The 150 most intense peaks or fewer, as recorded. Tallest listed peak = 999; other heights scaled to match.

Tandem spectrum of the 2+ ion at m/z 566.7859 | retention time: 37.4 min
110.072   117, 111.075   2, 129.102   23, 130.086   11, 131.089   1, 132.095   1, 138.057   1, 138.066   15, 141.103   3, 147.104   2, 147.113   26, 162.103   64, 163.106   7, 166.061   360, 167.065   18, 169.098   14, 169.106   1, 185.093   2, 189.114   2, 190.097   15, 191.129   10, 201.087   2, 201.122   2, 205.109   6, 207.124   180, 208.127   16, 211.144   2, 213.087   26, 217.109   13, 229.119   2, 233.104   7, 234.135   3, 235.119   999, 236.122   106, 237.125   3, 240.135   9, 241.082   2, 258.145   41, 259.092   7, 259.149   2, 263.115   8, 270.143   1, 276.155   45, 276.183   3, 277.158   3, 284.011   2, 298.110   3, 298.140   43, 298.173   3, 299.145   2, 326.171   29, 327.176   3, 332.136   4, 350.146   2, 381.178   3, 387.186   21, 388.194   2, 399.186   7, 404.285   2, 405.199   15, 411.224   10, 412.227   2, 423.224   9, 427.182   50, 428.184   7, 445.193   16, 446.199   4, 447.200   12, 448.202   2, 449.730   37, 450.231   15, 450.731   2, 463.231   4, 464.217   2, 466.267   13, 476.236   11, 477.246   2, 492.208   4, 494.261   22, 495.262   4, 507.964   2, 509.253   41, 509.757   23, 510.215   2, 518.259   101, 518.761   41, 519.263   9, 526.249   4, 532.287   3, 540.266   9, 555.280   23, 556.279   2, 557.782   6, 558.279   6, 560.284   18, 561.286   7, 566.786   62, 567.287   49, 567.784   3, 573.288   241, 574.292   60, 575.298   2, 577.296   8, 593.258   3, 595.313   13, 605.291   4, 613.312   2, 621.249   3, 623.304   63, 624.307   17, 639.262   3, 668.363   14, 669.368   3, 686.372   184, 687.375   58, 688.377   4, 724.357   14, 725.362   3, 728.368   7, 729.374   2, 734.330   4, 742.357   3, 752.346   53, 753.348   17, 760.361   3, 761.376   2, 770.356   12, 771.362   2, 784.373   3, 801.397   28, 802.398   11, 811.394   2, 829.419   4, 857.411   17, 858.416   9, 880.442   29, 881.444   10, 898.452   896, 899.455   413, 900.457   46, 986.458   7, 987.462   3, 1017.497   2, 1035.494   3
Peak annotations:
* 235.119 = b2
* 898.452 = y8
* 899.455 = y8 M+1
* 573.288 = y5
* 686.372 = y6
* 207.124 = a2
* 110.072 = imm(H)
* 236.122 = b2 M+1
* 518.259 = y9++
* 623.304 = PDLPAE internal
* 566.786 = precursor++
* 574.292 = y5 M+1
* 687.375 = y6 M+1
* 427.182 = PAEE internal
* 567.287 = precursor++ M+1
* 900.457 = y8 M+2
* 276.155 = y2
* 298.140 = PAE internal
* 509.253 = y9-H2O++
* 518.761 = y9++ M+1
* 258.145 = y2-H2O
* 449.730 = y8++
* 326.171 = PDL internal
* 880.442 = y8-H2O
* 801.397 = y7
* 213.087 = PD internal
* 147.113 = y1
* 555.280 = y5-H2O
* 129.102 = y1-H2O
* 509.757 = y9-H2O++ M+1
* 494.261 = PDLPA internal
* 387.186 = y3-H2O
* 560.284 = b5
* 857.411 = b8
* 624.307 = PDLPAE internal M+1
* 208.127 = a2 M+1
* 405.199 = y3
* 450.231 = y8++ M+1
* 668.363 = y6-H2O
* 169.098 = PA internal
* 217.109 = b2-H2O
* 447.200 = b4
* 802.398 = y7 M+1
* 476.236 = y4
* 130.086 = y1-NH3
* 411.224 = LPAE internal
* 881.444 = y8-H2O M+1
* 858.416 = b8 M+1
* 423.224 = PDLP internal
* 519.263 = y9++ M+2
* 728.368 = b7
* 561.286 = b5 M+1
* 259.092 = EE internal
* 428.184 = PAEE internal M+1
* 986.458 = b9
* 557.782 = precursor-H2O++
* 463.231 = HPDL internal
* 829.419 = a8
* 495.262 = PDLPA internal M+1
* 688.377 = y6 M+2
* 987.462 = b9 M+1
* 277.158 = y2 M+1
* 532.287 = a5
* 669.368 = y6-H2O M+1
* 567.784 = precursor++ M+2
* 141.103 = PA-CO internal
* 327.176 = PDL internal M+1
* 237.125 = b2 M+2
* 784.373 = y7-NH3
* 412.227 = LPAE internal M+1
* 448.202 = b4 M+1
* 556.279 = y5-H2O M+1
* 450.731 = y8++ M+2
* 111.075 = imm(H) M+1
* 729.374 = b7 M+1
* 1017.497 = y9-H2O
* 575.298 = y5 M+2
* 185.093 = PD-CO internal
* 201.122 = DL-CO internal
* 350.146 = HPD internal
* 201.087 = AE internal
* 299.145 = PAE internal M+1
* 241.082 = EE-H2O internal
* 211.144 = LP internal
* 259.149 = y2-H2O M+1
* 229.119 = DL internal
* 131.089 = y1-NH3 M+1
Proposed peptide: PHPDLPAEEK
Confidence in the match: 99%
Molecular formula: C50H77N13O17
Calculated monoisotopic mass: 1131.5560 Da
Matched intensity: 85%
Bonds covered: 9 of 9
Protein: Ubiquitin carboxyl-terminal hydrolase 39 (USP39, Q53GS9)
Position in protein: 361-370
Taxon: Homo sapiens
Observed mass: 1131.557 Da

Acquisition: This sample is of Homo sapiens origin. The spectra were recorded with HCD fragmentation.